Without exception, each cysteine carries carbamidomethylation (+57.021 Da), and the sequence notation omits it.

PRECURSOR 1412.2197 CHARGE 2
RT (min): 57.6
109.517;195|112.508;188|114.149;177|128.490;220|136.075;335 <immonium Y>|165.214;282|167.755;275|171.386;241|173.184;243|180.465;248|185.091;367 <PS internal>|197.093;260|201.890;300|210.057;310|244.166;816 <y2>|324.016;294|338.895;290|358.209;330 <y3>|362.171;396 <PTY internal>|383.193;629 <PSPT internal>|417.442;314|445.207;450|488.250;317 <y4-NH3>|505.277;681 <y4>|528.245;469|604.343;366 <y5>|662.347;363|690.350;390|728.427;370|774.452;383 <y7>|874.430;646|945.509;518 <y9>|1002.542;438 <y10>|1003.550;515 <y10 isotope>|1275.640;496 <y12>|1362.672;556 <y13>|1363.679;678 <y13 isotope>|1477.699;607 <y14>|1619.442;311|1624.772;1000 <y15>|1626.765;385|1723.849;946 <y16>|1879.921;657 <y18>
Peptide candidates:
#1 LIPSPTYTAGVVFDSSWGGNGLVFNPK: 99%
Elemental formula: C132H195N31O38 | Bond coverage: 13 of 26 | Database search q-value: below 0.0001 | Residues the ladder does not order: L1-A9, G10-V11, S16-W17, G19-N20, G21-L22, P26-K27

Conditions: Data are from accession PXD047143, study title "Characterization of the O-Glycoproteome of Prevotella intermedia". Organism: Prevotella intermedia ATCC 25611 = DSM 20706. Recorded for this sample: strain: ATCC 25611. Proteins were proteolysed with trypsin. Instrument | Orbitrap Fusion Lumos.